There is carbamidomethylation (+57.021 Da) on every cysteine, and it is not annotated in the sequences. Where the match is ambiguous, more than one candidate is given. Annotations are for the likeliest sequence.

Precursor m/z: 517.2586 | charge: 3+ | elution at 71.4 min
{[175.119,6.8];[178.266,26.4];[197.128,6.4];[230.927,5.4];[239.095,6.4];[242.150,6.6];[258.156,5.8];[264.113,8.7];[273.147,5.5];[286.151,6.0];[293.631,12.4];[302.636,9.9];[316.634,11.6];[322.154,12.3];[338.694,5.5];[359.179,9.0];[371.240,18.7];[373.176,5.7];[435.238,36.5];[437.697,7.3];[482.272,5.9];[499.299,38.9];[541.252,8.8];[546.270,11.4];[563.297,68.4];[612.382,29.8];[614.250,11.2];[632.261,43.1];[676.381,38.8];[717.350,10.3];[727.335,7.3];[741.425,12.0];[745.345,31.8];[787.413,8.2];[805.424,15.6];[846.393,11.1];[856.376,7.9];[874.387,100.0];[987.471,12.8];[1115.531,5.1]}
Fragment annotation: 175.119: y1+ +R, 322.154: y2+ +M[Oxidation], 435.238: y3+ +I, 563.297: y4+ +Q, 676.381: y5+ +I, 338.694: y5++, 805.424: y6+ +E, 286.151: b2+ +ER, 632.261: b4+ +WC, 316.634: b4++, 745.345: b5+ +L, 373.176: b5++, 874.387: b6+ +E, 437.697: b6++, 987.471: b7+ +I, 1115.531: b8+ +Q, 371.240: y3-CH4SO+, 499.299: y4-CH4SO+, 546.270: y4-NH3+, 612.382: y5-CH4SO+, 741.425: y6-CH4SO+, 787.413: y6-H2O+, 614.250: b4-H2O+, 727.335: b5-H2O+, 856.376: b6-H2O+, 258.156: a2+, 717.350: a5+, 846.393: a6+, 242.150: int. IQ
Match: ERWCLEIQIM[Oxidation]R (prob. 0.99)
Mods: oxidation on M10 | Chemical formula: C66H108N20O19S2 | Calculated mass: 1548.7541 Da | Precursor mass error: -0.1 ppm | Intensity explained: 85%

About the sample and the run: Sample source (organism): Homo sapiens. Crosslinking mass spectrometry was used to map how the IKKbeta kinase docks to a peptide from the disordered C-terminal region of IkBalpha that carries a YDDX motif. Monomeric IKKbeta mixed with the IkB peptide was crosslinked with either EDC or BS3, in replicates. Conditions of this sample: material: recombinant IKKbeta with IkBalpha peptide. Proteolysis was carried out with trypsin. The instrument was Orbitrap Fusion Lumos.